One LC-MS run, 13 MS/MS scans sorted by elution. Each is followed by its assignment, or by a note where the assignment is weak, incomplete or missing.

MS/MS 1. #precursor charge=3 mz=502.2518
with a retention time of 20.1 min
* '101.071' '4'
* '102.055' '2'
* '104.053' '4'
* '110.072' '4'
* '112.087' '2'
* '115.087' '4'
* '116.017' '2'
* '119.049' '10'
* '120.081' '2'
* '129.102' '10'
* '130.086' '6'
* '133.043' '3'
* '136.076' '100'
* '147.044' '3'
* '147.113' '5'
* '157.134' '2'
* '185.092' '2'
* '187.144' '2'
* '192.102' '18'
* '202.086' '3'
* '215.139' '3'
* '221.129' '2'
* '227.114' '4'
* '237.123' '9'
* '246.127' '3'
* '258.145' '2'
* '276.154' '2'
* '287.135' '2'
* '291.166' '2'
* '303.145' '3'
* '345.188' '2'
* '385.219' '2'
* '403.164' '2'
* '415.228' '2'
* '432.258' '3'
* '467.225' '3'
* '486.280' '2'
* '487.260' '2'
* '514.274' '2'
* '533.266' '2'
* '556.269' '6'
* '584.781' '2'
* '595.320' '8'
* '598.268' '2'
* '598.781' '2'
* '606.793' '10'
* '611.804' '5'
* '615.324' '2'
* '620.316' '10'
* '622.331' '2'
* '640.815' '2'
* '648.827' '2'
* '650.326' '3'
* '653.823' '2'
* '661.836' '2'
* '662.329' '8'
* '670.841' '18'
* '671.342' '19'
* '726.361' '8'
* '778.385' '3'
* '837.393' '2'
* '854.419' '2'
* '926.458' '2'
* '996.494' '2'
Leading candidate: YTSRAAQMYREK as its M+1 isotope 99%
Order not fixed by the main ion series: S3-R4
Fragment annotation: immonium Q at 101.071, immonium E at 102.055, immonium M at 104.053, immonium R-NH3 at 112.087, y1-H2O+ at 129.102, y1-NH3+ at 130.086, immonium Y at 136.076, y1+ at 147.113, a2+ at 237.123, y2-H2O+ at 258.145, y2+ at 276.154, internal-TSR at 345.188, y3-NH3+ at 415.228, y3+ at 432.258, y4+ at 595.320, y10-NH3++ at 611.804, y10++ at 620.316, a6+ at 622.331, b6+ at 650.326, y11-H2O++ at 661.836, y11-NH3++ at 662.329, y11++ at 670.841, y11++ iso1 at 671.342, y5+ at 726.361, b7+ at 778.385, y6-NH3+ at 837.393, y6+ at 854.419, y8+ at 996.494

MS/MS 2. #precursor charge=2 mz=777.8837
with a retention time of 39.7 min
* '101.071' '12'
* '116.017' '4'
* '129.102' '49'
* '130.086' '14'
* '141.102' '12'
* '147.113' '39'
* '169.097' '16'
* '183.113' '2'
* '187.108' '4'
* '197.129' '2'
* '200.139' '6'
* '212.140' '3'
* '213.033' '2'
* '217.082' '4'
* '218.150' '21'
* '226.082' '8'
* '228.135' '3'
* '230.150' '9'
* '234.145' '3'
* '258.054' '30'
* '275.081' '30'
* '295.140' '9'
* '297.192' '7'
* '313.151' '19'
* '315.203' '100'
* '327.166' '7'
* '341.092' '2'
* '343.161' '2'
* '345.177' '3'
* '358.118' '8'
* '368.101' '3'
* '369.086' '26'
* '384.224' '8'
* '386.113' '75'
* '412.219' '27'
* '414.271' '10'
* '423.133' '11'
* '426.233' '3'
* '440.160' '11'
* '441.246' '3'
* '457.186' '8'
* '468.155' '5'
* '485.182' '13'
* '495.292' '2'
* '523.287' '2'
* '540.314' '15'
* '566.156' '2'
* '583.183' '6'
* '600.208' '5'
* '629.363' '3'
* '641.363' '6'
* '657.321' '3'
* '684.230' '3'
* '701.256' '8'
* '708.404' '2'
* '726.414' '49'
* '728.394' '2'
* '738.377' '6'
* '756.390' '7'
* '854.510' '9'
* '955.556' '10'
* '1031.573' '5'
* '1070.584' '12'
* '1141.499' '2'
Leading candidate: C(+57.02)NQ(-17.03)VDTKPSQVPAK 70%; C(+57.02)N(-17.03)QVDTKPSQVPAK 5%
Same sequence; the site is what is uncertain.
Fragment annotation for the leading candidate: immonium Q at 101.071, y1-H2O+ at 129.102, y1-NH3+ at 130.086, internal-PA-CO at 141.102, y1+ at 147.113, internal-PA at 169.097, internal-VP at 197.129, y2-H2O+ at 200.139, internal-TK-H2O at 212.140, internal-DT at 217.082, y2+ at 218.150, internal-NQ(-17.03) at 226.082, internal-QV at 228.135, internal-TK at 230.150, b2-NH3+ at 258.054, b2+ at 275.081, internal-PSQ-H2O at 295.140, y3-H2O+ at 297.192, internal-PSQ at 313.151, y3+ at 315.203, internal-DTK-H2O at 327.166, internal-DTK at 345.177, a3+ at 358.118, b3-H2O+ at 368.101, b3-NH3+ at 369.086, b3+ at 386.113, internal-PSQV at 412.219, y4+ at 414.271, internal-KPSQ at 441.246, a4+ at 457.186, b4-NH3+ at 468.155, b4+ at 485.182, b5-NH3+ at 583.183, b5+ at 600.208, y6+ at 629.363, b6-NH3+ at 684.230, b6+ at 701.256, y7-H2O+ at 708.404, y7+ at 726.414, y8+ at 854.510, y9+ at 955.556, y10+ at 1070.584, b10+ at 1141.499

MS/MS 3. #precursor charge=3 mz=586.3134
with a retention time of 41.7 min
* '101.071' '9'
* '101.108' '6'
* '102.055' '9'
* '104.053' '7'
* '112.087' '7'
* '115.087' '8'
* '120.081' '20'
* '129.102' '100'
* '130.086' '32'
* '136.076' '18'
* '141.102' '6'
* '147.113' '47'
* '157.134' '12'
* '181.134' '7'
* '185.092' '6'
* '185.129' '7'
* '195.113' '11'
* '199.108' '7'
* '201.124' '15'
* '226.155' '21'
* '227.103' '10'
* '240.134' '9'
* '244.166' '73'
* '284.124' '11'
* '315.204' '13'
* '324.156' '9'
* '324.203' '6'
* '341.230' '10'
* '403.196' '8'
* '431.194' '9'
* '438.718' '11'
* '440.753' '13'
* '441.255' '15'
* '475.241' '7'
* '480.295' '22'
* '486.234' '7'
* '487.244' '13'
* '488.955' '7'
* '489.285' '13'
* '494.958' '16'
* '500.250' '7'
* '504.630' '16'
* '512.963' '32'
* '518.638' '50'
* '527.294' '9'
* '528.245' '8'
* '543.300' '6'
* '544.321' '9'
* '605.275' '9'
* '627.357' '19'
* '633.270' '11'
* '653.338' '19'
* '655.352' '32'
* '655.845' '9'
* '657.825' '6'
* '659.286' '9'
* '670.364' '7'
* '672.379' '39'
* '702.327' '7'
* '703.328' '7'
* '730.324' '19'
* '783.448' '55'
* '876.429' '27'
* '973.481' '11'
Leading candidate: LAREGQKPPEGFMAPK as its M+1 isotope 99%
Order not fixed by the main ion series: L1-A2, E4-G5, E10-F12
Fragment annotation: immonium Q at 101.071, immonium K at 101.108, immonium E at 102.055, immonium M at 104.053, immonium R-NH3 at 112.087, immonium F at 120.081, y1-H2O+ at 129.102, y1-NH3+ at 130.086, y1+ at 147.113, a2+ at 157.134, b2+ at 185.129, y2-H2O+ at 226.155, y2+ at 244.166, internal-PEG at 284.124, y3+ at 315.204, internal-PPE at 324.156, b3-NH3+ at 324.203, b3+ at 341.230, internal-PEGF at 431.194, y8++ at 438.718, b8++ at 440.753, b8++ iso1 at 441.255, y9++ at 487.244, b9++ at 489.285, b5+ at 527.294, internal-PPEGF at 528.245, a6+ at 627.357, internal-PEGFMA at 633.270, b6+ at 655.352, b12++ at 655.845, internal-PPEGFM at 659.286, b7+ at 783.448, y8+ at 876.429, y9+ at 973.481

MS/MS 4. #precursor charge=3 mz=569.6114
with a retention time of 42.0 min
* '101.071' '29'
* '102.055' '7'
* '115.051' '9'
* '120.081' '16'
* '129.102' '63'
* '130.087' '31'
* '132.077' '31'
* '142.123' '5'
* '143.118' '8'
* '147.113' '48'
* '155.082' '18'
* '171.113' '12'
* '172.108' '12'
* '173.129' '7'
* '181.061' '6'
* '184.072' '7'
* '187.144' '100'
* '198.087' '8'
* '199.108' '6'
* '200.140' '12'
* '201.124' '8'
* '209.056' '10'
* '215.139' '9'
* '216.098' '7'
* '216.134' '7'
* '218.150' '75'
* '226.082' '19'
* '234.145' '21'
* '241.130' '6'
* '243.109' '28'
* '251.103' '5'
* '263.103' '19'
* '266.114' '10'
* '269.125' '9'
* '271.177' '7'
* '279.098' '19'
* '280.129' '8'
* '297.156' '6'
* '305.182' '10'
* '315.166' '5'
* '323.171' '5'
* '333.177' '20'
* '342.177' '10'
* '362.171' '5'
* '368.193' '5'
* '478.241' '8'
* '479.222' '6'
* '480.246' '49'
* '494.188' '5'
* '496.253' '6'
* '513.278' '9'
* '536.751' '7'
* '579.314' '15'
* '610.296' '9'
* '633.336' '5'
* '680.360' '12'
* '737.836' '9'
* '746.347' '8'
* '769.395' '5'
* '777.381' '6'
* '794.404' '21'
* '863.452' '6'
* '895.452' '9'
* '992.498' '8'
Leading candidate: TLQQLRQDC(+57.02)EEASK as its M+1 isotope 80%
Fragment annotation: immonium Q at 101.071, immonium E at 102.055, y1-H2O+ at 129.102, y1-NH3+ at 130.087, y1+ at 147.113, a2+ at 187.144, b2+ at 215.139, y2-H2O+ at 216.134, y2+ at 234.145, y3+ at 305.182, internal-LRQD at 513.278, y12-NH3++ at 737.836, y12++ at 746.347

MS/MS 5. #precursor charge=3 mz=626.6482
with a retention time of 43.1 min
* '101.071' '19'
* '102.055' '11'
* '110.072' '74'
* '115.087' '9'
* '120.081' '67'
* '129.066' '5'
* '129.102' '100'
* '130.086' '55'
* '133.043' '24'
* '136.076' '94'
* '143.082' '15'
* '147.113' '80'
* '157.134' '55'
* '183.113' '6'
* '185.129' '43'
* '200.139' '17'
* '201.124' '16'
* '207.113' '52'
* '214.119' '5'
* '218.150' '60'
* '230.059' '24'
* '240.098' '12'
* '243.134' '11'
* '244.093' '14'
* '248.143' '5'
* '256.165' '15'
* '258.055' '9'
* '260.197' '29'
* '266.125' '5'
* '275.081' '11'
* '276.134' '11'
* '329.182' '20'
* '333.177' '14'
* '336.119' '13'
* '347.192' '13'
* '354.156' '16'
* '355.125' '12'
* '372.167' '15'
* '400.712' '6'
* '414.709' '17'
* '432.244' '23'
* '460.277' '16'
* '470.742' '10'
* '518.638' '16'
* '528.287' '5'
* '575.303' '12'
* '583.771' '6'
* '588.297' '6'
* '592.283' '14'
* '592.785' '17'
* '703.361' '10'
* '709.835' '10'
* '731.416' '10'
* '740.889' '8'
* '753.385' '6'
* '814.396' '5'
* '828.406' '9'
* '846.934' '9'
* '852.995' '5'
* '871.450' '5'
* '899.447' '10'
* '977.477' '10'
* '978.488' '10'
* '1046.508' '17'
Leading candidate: AYHQRTAAFQQDLEAK as its M+1 isotope 99%
Order not fixed by the main ion series: A1-H3, Q4-A7
Fragment annotation: immonium Q at 101.071, immonium E at 102.055, immonium H at 110.072, internal-AA-CO at 115.087, immonium F at 120.081, y1-H2O+ at 129.102, y1-NH3+ at 130.086, immonium Y at 136.076, internal-AA at 143.082, y1+ at 147.113, y2-H2O+ at 200.139, y2-NH3+ at 201.124, a2+ at 207.113, y2+ at 218.150, internal-LE at 243.134, internal-QD at 244.093, internal-HQ at 266.125, internal-FQ at 276.134, y3-H2O+ at 329.182, y3+ at 347.192, b3-H2O+ at 354.156, b3+ at 372.167, b7++ at 414.709, y4+ at 460.277, y5+ at 575.303, y6+ at 703.361, y13++ at 753.385, y7-NH3+ at 814.396, b7+ at 828.406, a8+ at 871.450, b8+ at 899.447, y8+ at 978.488, b9+ at 1046.508

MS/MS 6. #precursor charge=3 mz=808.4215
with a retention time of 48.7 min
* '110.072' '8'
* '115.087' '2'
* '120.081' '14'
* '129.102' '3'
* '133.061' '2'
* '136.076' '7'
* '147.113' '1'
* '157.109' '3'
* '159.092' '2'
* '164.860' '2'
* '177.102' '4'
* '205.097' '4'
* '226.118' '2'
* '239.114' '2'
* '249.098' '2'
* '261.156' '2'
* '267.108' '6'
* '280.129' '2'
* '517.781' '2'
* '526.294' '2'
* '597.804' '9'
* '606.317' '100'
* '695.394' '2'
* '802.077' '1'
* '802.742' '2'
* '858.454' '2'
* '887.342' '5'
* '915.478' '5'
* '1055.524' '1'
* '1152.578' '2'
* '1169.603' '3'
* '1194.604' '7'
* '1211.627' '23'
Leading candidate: none found

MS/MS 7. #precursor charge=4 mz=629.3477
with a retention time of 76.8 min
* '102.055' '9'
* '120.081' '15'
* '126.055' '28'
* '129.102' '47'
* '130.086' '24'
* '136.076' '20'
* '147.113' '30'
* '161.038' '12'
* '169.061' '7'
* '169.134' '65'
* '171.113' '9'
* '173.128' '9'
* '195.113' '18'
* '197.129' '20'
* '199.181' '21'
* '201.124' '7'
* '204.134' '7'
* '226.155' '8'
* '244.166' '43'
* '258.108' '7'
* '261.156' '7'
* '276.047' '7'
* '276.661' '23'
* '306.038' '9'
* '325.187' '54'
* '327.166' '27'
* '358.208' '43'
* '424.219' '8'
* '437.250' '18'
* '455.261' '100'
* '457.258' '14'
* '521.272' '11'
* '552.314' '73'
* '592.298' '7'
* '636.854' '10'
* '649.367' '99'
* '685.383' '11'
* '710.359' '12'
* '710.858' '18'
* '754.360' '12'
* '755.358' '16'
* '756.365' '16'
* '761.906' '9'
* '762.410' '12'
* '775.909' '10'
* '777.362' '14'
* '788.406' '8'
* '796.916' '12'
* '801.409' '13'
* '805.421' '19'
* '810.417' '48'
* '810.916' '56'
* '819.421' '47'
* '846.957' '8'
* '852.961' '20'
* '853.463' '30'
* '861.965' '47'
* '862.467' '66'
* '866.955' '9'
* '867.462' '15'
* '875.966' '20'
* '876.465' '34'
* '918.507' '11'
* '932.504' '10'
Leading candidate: EGAAGTPRARPTSAGGLSLLPPPPGGK as its M+2 isotope 90%
Order not fixed by the main ion series: E1-A3, A4-L17
Fragment annotation: a1+ at 102.055, y1-H2O+ at 129.102, y1-NH3+ at 130.086, y1+ at 147.113, b2-H2O+ at 169.061, internal-GL at 171.113, internal-LS-CO at 173.128, internal-PP at 195.113, internal-LS at 201.124, y2+ at 204.134, b3+ at 258.108, y3+ at 261.156, y6++ at 276.661, y7++ at 325.187, internal-AGTP at 327.166, y4+ at 358.208, y5+ at 455.261, y6+ at 552.314, y7+ at 649.367, b16-H2O++ at 710.359, b16-H2O++ iso1 at 710.858, b17++ at 775.909, b18-H2O++ at 810.417, b18-H2O++ iso1 at 810.916, b18++ at 819.421, b19-H2O++ at 866.955, b19-H2O++ iso1 at 867.462, b19++ at 875.966, b19++ iso1 at 876.465, b20++ at 932.504

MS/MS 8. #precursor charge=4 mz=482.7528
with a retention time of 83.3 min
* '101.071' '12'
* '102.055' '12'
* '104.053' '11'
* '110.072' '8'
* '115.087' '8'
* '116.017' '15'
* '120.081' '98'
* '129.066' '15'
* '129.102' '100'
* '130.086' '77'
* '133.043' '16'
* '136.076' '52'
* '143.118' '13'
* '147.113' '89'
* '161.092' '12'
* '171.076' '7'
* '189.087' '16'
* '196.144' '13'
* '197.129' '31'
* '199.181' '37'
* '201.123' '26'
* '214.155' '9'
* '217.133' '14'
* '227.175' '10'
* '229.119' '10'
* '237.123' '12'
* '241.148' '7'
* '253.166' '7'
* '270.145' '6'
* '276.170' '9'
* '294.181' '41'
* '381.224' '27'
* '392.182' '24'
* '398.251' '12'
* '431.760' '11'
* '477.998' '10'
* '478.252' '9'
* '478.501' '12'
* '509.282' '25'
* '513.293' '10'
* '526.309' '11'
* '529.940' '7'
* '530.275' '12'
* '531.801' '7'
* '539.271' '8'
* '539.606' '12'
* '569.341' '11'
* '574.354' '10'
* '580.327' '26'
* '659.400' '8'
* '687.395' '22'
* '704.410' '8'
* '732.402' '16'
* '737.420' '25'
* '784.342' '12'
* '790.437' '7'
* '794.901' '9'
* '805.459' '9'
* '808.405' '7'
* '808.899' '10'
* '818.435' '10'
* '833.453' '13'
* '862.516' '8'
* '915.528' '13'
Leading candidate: QIRQC(+57.02)DTYLRLGEFK as its M+1 isotope 90%
Order not fixed by the main ion series: Q1-R3, C5-T7, L9-E13
Fragment annotation: a1+ at 101.071, immonium E at 102.055, immonium F at 120.081, y1-H2O+ at 129.102, y1-NH3+ at 130.086, immonium C(cam) at 133.043, immonium Y at 136.076, y1+ at 147.113, a2+ at 214.155, y2-H2O+ at 276.170, y2+ at 294.181, b3-NH3+ at 381.224, b6-H2O++ at 392.182, b3+ at 398.251, y7++ at 431.760, precursor-H2O++++ at 477.998, precursor-H2O++++ iso1 at 478.252, precursor-H2O++++ iso2 at 478.501, b4-NH3+ at 509.282, y8++ at 513.293, b4+ at 526.309, y6-NH3+ at 732.402, b6-NH3+ at 784.342, b13-H2O++ at 808.405, b13-NH3++ at 808.899, y7+ at 862.516

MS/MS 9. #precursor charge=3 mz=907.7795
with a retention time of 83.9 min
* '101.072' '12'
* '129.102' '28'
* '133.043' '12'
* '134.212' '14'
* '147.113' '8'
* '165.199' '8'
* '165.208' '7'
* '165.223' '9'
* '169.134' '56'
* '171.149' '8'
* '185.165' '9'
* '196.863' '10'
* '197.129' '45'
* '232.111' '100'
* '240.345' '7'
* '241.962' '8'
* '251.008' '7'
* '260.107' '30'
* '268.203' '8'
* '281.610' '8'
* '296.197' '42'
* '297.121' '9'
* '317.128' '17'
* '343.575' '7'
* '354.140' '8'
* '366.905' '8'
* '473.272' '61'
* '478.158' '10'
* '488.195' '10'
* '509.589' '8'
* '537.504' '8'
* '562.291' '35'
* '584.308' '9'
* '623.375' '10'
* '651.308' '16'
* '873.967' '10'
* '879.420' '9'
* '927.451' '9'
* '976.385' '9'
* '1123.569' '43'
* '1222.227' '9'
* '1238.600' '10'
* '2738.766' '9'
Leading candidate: C(+57.02)VGSENQAEPVVVLDPVSTHEPQTK as its M+1 isotope 90%
Order not fixed by the main ion series: C1-V2, S4-L14, P16-V17, S18-E21, P22-T24
Fragment annotation: immonium Q at 101.072, y1-H2O+ at 129.102, a1+ at 133.043, y1+ at 147.113, internal-PV-CO at 169.134, internal-PV at 197.129, a2+ at 232.111, b2+ at 260.107, internal-PVV at 296.197, b3+ at 317.128, y4+ at 473.272, y10++ at 562.291, y5-H2O+ at 584.308, internal-PVVVLD at 623.375, internal-PVSTHE at 651.308, y8+ at 927.451, y10+ at 1123.569, y11+ at 1238.600

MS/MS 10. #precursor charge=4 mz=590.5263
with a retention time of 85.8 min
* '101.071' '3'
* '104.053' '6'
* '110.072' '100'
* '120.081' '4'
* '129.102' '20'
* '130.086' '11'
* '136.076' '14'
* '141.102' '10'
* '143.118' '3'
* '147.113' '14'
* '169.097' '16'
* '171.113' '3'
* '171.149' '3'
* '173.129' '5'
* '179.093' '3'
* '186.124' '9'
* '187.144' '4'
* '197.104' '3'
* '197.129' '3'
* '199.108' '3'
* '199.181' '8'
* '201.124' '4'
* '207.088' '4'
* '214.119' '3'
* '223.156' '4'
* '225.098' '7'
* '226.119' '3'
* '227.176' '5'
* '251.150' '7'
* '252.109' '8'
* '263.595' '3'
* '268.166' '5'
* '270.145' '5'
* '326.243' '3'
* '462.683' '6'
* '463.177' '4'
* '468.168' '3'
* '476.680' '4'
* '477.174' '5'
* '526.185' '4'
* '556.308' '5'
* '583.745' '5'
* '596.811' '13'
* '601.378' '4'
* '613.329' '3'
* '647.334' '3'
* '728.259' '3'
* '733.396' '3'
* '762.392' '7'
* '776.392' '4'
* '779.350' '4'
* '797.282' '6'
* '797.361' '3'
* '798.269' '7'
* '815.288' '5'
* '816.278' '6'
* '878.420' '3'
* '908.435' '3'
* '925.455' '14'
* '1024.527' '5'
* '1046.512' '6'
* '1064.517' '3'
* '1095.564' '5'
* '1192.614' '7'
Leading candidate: HNNC(+57.02)MASHLTPAVYARLC(+57.02)DK as its M+1 isotope 90%
Order not fixed by the main ion series: H1-N2, N3-C4, M5-A6, A15-D19
Fragment annotation: immonium M at 104.053, immonium H at 110.072, y1-H2O+ at 129.102, y1-NH3+ at 130.086, immonium Y at 136.076, internal-PA-CO at 141.102, internal-AV-CO at 143.118, y1+ at 147.113, internal-PA at 169.097, internal-AV at 171.113, internal-SH-CO at 197.104, internal-TP at 199.108, internal-SH-H2O at 207.088, internal-HL-CO at 223.156, internal-SH at 225.098, internal-HL at 251.150, b2+ at 252.109, b4++ at 263.595, internal-PAV at 268.166, internal-TPA at 270.145, b8-NH3++ at 468.168, b8++ at 476.680, b4+ at 526.185, b10++ at 583.745, y10++ at 596.811, y11++ at 647.334, b6+ at 728.259, y6+ at 762.392, b7-H2O+ at 797.282, b7-NH3+ at 798.269, b7+ at 815.288, y7-NH3+ at 908.435, y7+ at 925.455, y8+ at 1024.527, y9+ at 1095.564, y10+ at 1192.614

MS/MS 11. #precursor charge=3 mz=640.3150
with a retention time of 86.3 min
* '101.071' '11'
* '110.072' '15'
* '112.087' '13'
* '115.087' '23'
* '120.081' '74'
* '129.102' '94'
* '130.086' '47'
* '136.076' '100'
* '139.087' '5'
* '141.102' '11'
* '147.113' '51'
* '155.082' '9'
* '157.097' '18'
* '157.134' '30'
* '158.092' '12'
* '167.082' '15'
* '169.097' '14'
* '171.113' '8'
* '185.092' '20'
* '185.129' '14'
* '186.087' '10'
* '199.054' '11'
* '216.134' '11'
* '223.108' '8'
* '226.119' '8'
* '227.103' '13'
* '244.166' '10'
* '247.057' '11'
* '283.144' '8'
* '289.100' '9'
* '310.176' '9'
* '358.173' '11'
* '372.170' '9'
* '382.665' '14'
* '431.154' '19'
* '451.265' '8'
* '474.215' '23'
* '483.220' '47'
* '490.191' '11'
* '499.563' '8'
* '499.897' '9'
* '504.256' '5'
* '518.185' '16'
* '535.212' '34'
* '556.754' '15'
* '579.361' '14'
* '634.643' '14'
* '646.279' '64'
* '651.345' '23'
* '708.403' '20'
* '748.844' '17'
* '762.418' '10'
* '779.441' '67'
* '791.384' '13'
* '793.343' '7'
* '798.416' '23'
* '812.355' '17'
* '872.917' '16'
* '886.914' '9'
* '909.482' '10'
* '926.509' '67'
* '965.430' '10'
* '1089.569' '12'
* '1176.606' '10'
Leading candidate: C(+39.99)MRSKPSYFAERLYK 70%
Fragment annotation: immonium R-NH3 at 112.087, immonium F at 120.081, y1-H2O+ at 129.102, y1-NH3+ at 130.086, immonium Y at 136.076, y1+ at 147.113, internal-PS-CO at 157.097, internal-PS-H2O at 167.082, internal-PS at 185.092, internal-SK at 216.134, a2+ at 247.057, y2+ at 310.176, b6++ at 372.170, b3+ at 431.154, a4+ at 490.191, internal-FAER at 504.256, b4+ at 518.185, y4+ at 579.361, precursor-NH3+++ at 634.643, b5+ at 646.279, y5+ at 708.403, b12++ at 748.844, y6-NH3+ at 762.418, y6+ at 779.441, b7-H2O+ at 812.355, b14++ at 886.914, y7-NH3+ at 909.482, y7+ at 926.509, y8+ at 1089.569, y9+ at 1176.606

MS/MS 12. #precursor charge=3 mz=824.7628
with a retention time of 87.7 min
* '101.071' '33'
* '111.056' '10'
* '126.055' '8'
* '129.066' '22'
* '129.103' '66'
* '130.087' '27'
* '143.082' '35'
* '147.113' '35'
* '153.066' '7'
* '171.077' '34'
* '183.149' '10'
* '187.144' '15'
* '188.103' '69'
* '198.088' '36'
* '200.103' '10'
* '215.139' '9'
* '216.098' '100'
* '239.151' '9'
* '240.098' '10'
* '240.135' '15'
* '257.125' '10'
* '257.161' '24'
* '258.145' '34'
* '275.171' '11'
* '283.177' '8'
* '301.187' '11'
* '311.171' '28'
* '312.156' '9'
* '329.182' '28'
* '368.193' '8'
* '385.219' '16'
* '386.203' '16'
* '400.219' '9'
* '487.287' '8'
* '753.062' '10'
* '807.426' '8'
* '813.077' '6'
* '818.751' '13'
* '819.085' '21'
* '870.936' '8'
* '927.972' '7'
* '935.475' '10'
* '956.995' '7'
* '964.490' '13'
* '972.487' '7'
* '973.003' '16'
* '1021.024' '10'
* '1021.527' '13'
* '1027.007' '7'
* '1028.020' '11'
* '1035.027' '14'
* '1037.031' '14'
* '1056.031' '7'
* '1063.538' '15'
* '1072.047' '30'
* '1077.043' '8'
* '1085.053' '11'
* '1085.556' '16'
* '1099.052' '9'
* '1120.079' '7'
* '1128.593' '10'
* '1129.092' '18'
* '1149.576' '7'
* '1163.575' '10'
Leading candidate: NTLAQTTENLRRVEENAQQQK as its M+1 isotope 90%
Order not fixed by the main ion series: N1-T2, Q5-N16, A17-Q18
Fragment annotation: immonium Q at 101.071, y1-H2O+ at 129.103, y1-NH3+ at 130.087, y1+ at 147.113, internal-TL-CO at 187.144, a2+ at 188.103, b2-H2O+ at 198.088, internal-AQ at 200.103, internal-TL at 215.139, b2+ at 216.098, internal-QQ at 257.125, y2-H2O+ at 257.161, y2-NH3+ at 258.145, y2+ at 275.171, a3+ at 301.187, b3-H2O+ at 311.171, b3-NH3+ at 312.156, b3+ at 329.182, y3-H2O+ at 385.219, y3-NH3+ at 386.203, b4+ at 400.219, precursor-NH3+++ at 818.751, precursor-NH3+++ iso1 at 819.085, b16++ at 935.475, y17-NH3++ at 1028.020, b18++ at 1035.027, y18-NH3++ at 1063.538, y18++ at 1072.047, b19++ at 1099.052, y19-NH3++ at 1120.079, y19++ at 1128.593, y19++ iso1 at 1129.092

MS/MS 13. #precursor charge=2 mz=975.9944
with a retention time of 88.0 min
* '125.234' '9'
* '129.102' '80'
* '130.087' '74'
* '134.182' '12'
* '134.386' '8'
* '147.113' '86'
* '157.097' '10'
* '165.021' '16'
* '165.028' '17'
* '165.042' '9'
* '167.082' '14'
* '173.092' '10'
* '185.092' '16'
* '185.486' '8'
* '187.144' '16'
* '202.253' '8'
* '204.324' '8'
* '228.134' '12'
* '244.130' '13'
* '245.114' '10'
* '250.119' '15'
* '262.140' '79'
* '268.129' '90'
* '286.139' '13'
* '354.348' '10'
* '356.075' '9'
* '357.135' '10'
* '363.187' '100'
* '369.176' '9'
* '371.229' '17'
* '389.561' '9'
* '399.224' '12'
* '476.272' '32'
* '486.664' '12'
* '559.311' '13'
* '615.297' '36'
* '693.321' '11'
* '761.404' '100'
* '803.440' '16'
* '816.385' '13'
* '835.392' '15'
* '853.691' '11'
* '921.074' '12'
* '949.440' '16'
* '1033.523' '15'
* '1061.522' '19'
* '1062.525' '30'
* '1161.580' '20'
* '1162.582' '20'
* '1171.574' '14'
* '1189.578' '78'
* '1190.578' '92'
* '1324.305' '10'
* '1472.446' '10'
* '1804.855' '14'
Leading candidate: EAGC(+57.02)RFINLQPSTLTDK as its M+1 isotope 90%
Order not fixed by the main ion series: E1-L9, P11-T13
Fragment annotation: y1-H2O+ at 129.102, y1-NH3+ at 130.087, y1+ at 147.113, internal-PS-CO at 157.097, internal-PS-H2O at 167.082, a2+ at 173.092, internal-PS at 185.092, internal-IN at 228.134, y2-H2O+ at 244.130, y2-NH3+ at 245.114, y2+ at 262.140, internal-PST-H2O at 268.129, internal-PST at 286.139, y3+ at 363.187, internal-PSTL at 399.224, y4+ at 476.272, y5-H2O+ at 559.311, internal-PSTLTD at 615.297, y7+ at 761.404, b7-H2O+ at 816.385, a9+ at 1033.523, b9+ at 1061.522, b9+ iso1 at 1062.525, a10+ at 1161.580, a10+ iso1 at 1162.582, b10-H2O+ at 1171.574, b10+ at 1189.578, b10+ iso1 at 1190.578

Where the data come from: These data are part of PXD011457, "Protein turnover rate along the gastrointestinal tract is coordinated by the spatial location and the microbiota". The analysed material came from Mus musculus. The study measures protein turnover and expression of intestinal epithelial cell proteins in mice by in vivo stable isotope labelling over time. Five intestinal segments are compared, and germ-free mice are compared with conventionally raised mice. The sample: fraction: SAX fraction pH 11. For digestion, trypsin was used. How were the ions fragmented? By HCD.